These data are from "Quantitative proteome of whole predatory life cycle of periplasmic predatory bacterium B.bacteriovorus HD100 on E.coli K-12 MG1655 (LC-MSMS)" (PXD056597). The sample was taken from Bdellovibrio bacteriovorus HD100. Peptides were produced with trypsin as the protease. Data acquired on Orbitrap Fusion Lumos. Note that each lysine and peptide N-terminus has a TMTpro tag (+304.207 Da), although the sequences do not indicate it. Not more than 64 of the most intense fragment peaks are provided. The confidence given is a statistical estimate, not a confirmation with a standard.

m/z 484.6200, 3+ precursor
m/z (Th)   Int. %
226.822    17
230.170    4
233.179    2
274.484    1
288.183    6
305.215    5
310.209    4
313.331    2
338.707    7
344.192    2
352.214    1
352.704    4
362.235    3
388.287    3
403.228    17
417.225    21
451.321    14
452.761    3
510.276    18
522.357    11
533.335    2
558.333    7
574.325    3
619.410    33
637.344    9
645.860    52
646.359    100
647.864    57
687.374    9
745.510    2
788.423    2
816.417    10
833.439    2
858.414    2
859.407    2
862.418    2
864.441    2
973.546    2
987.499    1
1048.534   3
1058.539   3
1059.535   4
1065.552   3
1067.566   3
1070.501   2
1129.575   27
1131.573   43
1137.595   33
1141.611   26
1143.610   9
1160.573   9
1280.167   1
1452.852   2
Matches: {"GGREEPAK": "99%"}
Modified residues: only the fixed ones; Chemical formula: C50[13C]14H108N14[15N]4O19; Calculated monoisotopic mass: 1450.8389 Da; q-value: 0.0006
Peak identities: 451.32: y1, 522.36: y2, 619.41: y3, 310.21: y3++, 362.24: b1, 288.18: b3++, 352.70: b4++, 833.44: b5, 417.23: b5++, 558.33: b3-NH3, 687.37: b4-NH3, 344.19: b4-NH3++, 816.42: b5-NH3, 305.22: tag ion